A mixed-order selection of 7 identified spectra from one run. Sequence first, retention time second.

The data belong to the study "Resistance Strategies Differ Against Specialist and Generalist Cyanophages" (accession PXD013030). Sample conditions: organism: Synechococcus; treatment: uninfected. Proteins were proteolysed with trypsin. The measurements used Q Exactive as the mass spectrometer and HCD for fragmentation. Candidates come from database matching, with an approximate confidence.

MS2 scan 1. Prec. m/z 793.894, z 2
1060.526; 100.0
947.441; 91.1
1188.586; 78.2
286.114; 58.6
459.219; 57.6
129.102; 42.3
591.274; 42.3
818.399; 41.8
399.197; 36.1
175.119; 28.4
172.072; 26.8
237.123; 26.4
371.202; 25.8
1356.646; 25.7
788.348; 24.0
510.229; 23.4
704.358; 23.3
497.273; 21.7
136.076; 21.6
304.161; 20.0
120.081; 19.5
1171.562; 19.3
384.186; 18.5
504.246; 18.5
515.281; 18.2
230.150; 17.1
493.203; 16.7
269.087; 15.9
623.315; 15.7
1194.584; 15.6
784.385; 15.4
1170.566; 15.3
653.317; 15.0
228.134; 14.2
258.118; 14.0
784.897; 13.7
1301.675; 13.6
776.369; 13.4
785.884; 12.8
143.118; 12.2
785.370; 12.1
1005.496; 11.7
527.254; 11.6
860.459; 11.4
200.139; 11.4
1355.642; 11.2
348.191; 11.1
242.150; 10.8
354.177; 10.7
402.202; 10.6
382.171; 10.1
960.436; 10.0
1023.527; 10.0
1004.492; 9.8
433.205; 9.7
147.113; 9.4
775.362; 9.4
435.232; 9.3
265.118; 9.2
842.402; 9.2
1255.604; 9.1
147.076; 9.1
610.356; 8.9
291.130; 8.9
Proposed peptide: GNNLQIENLSAEER
Probability: 99%
Runners-up: none in contention
Fragment ions: y(1) at 175.119 | y(2) at 304.161 | y(3) at 433.205 | y(4) at 504.246 | y(5) at 591.274 | y(6) at 704.358 | y(7) at 818.399 | y(8) at 947.441 | y(9) at 1060.526 | y(10) at 1188.586 | y(11) at 1301.675 | b(2) at 172.072 | b(3) at 286.114 | b(4) at 399.197 | b(5) at 527.254 | y(10)-H2O at 1170.566 | y(10)-NH3 at 1171.562 | b(3)-NH3 at 269.087 | b(4)-NH3 at 382.171 | b(5)-NH3 at 510.229 | b(6)-NH3 at 623.315 | a(3) at 258.118 | a(4) at 371.202 | internal NL-CO at 200.139 | internal NL at 228.134 | internal LQ at 242.150
Retention time: 121.7 min

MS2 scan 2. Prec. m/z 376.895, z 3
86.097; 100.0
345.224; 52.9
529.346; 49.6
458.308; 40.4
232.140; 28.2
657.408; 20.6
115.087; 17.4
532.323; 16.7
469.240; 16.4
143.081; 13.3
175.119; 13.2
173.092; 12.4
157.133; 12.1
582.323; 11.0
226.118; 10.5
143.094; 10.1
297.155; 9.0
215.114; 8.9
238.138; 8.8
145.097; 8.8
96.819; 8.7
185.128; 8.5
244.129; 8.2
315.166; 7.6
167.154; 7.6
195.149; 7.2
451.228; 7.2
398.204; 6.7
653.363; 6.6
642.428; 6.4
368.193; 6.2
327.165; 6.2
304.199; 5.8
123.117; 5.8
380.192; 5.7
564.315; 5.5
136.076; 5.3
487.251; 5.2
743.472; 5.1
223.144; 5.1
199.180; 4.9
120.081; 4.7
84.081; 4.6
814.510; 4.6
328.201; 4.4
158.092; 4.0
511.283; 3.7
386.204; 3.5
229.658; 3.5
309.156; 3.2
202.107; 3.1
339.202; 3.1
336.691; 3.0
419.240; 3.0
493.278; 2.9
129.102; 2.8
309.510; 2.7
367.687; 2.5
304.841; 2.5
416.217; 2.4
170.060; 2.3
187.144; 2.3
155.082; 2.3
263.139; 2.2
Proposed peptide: AATAATIALLGR
Probability: 99%
Runners-up: none in contention
Fragment ions: y(1) at 175.119 | y(2) at 232.140 | y(3) at 345.224 | y(4) at 458.308 | y(4)²⁺ at 229.658 | y(5) at 529.346 | y(6) at 642.428 | y(7) at 743.472 | y(8) at 814.510 | b(2) at 143.081 | b(3) at 244.129 | b(4) at 315.166 | b(5) at 386.204 | b(6) at 487.251 | y(1)-NH3 at 158.092 | y(2)-NH3 at 215.114 | y(3)-NH3 at 328.201 | b(3)-H2O at 226.118 | b(4)-H2O at 297.155 | b(5)-H2O at 368.193 | b(6)-H2O at 469.240 | b(7)-H2O at 582.323 | b(8)-H2O at 653.363 | a(2) at 115.087 | internal AT-CO at 145.097 | internal AT-H2O at 155.082 | internal IA-CO at 157.133 | internal AT at 173.092 | internal IA at 185.128 | imm L/I at 86.097
Retention time: 140.1 min

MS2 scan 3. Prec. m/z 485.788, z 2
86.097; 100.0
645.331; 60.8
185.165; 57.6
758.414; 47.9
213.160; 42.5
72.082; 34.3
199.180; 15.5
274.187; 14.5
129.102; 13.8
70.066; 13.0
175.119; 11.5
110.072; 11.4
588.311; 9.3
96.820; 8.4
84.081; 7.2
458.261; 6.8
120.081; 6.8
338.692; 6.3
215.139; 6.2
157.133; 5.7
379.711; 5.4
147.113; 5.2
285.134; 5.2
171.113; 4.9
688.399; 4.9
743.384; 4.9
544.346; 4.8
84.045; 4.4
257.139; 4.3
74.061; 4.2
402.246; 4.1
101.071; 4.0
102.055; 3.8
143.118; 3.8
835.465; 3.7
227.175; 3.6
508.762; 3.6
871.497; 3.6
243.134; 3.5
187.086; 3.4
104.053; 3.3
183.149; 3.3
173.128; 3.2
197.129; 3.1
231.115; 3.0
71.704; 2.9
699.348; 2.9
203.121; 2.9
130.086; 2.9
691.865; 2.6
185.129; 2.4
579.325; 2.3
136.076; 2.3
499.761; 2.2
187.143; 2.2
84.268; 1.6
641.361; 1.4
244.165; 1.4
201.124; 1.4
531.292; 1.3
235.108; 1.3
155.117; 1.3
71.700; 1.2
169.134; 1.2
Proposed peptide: VLIGGEINR
Probability: 99%
Runners-up: none in contention
Fragment ions: y(1) at 175.119 | y(3) at 402.246 | y(4) at 531.292 | y(5) at 588.311 | y(6) at 645.331 | y(7) at 758.414 | y(7)²⁺ at 379.711 | y(8) at 871.497 | b(2) at 213.160 | y(4)-H2O²⁺ at 257.139 | a(2) at 185.165 | internal IG-CO at 143.118 | internal IG at 171.113 | internal LI-CO at 199.180 | internal EI-CO at 215.139 | internal LI at 227.175 | internal EI at 243.134 | imm V at 72.082 | imm E-H2O at 84.045 | imm L/I at 86.097 | imm E at 102.055
Retention time: 92.8 min

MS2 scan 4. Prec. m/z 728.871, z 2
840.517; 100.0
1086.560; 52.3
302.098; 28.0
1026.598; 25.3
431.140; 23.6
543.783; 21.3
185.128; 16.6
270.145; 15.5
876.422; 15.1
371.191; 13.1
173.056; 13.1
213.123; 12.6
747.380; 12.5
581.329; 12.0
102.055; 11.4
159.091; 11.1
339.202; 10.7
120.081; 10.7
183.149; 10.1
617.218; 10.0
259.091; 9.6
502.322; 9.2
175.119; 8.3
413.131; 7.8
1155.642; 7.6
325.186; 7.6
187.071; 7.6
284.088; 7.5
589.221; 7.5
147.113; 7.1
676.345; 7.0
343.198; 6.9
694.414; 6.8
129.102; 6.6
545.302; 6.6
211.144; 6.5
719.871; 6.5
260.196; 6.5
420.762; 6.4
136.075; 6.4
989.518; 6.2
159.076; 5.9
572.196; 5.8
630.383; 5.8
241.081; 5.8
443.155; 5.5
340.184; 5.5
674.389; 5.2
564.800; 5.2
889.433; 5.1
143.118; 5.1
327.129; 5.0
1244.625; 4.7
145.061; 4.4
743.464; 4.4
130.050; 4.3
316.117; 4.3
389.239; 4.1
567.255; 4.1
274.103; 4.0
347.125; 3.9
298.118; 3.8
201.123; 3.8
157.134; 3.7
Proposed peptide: DGEEWPLQLELK
Probability: 99%
Runners-up: none in contention
Fragment ions: y(1) at 147.113 | y(2) at 260.196 | y(3) at 389.239 | y(4) at 502.322 | y(5) at 630.383 | y(6) at 743.464 | y(7) at 840.517 | y(7)²⁺ at 420.762 | y(8) at 1026.598 | y(9) at 1155.642 | b(2) at 173.056 | b(3) at 302.098 | b(4) at 431.140 | b(5) at 617.218 | y(1)-H2O at 129.102 | b(3)-H2O at 284.088 | b(4)-H2O at 413.131 | a(2) at 145.061 | a(3) at 274.103 | a(5) at 589.221 | internal GE-CO at 159.076 | internal PL-CO at 183.149 | internal GE at 187.071 | internal PL at 211.144 | internal EE-H2O at 241.081 | internal EE at 259.091 | internal PLQ at 339.202 | internal QLE at 371.191 | internal PLQLE at 581.329 | internal PLQLEL at 694.414 | imm E at 102.055 | imm W at 159.091
Retention time: 194.7 min

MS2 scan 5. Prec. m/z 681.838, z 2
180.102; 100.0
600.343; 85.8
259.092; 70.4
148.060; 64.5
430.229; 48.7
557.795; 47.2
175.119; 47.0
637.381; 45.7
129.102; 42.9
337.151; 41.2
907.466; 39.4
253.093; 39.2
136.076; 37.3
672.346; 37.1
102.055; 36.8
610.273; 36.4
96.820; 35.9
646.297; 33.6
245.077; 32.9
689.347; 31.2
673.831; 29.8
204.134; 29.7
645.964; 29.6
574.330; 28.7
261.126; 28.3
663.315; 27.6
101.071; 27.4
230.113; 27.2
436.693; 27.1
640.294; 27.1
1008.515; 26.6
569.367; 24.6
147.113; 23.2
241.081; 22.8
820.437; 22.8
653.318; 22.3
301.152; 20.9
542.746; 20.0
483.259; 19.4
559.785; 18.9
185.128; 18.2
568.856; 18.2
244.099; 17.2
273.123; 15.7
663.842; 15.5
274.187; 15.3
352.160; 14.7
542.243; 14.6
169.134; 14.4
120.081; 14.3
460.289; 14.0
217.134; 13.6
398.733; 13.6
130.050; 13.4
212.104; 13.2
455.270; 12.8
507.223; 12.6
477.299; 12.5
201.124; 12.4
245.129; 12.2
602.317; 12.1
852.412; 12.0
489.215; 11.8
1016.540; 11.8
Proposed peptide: EPQTSM(ox)VNSVVR
Probability: 99%
Runners-up: none in contention
Fragment ions: y(1) at 175.119 | y(2) at 274.187 | y(4) at 460.289 | y(5) at 574.330 | y(7) at 820.437 | y(8) at 907.466 | y(9) at 1008.515 | y(10)-H2O²⁺ at 559.785 | b(3)-H2O at 337.151 | a(1) at 102.055 | imm Q at 101.071
Retention time: 71.3 min

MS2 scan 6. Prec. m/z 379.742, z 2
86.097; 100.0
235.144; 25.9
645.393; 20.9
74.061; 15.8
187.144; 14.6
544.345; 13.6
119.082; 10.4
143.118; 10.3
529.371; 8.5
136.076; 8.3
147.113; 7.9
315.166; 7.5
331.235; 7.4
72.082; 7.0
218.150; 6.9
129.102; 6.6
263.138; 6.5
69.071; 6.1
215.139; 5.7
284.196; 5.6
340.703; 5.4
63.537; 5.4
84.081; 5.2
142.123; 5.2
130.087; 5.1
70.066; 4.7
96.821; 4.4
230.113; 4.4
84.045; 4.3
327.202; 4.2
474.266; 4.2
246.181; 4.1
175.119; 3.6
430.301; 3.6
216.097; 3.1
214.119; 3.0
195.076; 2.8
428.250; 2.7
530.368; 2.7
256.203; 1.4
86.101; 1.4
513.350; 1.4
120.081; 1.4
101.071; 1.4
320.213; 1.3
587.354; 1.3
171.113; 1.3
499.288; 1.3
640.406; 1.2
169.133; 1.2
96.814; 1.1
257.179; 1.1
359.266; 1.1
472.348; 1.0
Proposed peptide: TQGLLVK
Probability: 95%
Runners-up: none in contention
Fragment ions: y(1) at 147.113 | y(2) at 246.181 | y(3) at 359.266 | y(4) at 472.348 | y(5) at 529.371 | b(2) at 230.113 | y(1)-H2O at 129.102 | y(1)-NH3 at 130.087 | y(6)-NH3 at 640.406 | a(1) at 74.061 | internal GLL at 284.196 | imm V at 72.082 | imm Q-NH3 at 84.045 | imm K-NH3 at 84.081 | imm L/I at 86.097 | imm Q at 101.071
Retention time: 63.2 min

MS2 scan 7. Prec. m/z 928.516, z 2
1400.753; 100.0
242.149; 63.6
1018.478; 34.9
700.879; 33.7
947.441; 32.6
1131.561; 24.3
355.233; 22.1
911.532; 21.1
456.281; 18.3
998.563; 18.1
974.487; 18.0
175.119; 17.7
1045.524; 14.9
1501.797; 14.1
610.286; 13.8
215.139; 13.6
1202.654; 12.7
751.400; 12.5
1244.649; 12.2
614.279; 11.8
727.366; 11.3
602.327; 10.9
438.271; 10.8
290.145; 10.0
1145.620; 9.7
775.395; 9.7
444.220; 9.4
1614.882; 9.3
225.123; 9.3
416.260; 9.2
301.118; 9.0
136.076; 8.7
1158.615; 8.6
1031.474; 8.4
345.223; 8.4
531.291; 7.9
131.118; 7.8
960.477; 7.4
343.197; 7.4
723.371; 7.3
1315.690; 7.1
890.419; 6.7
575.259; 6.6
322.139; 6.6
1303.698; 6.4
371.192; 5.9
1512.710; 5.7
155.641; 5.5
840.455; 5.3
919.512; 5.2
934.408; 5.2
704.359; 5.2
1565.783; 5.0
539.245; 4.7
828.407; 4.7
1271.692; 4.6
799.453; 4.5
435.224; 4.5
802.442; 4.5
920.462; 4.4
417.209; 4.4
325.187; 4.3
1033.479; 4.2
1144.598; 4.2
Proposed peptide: LQLTPTGFSPLVADQLR
Probability: 99%
Runners-up: none in contention
Fragment ions: y(1) at 175.119 | y(3) at 416.260 | y(4) at 531.291 | y(5) at 602.327 | y(8) at 911.532 | y(9) at 998.563 | y(10) at 1145.620 | y(11) at 1202.654 | y(12) at 1303.698 | y(13) at 1400.753 | y(13)²⁺ at 700.879 | y(14) at 1501.797 | y(14)²⁺ at 751.400 | y(15) at 1614.882 | b(2) at 242.149 | b(3) at 355.233 | b(4) at 456.281 | b(2)-NH3 at 225.123 | b(4)-H2O at 438.271 | b(8)-H2O at 840.455 | precursor-H2O²⁺ at 919.512 | internal LT at 215.139 | internal QLT-H2O at 325.187 | internal QLT at 343.197
Probably mixed in: TTDVTGQITAFTADDGSAVEMVMPGDR (3+, m/z 929.09): y(2) at 290.145 | y(4) at 444.220 | y(5) at 575.259 | y(8) at 934.408 | y(9) at 1033.479
Retention time: 200.5 min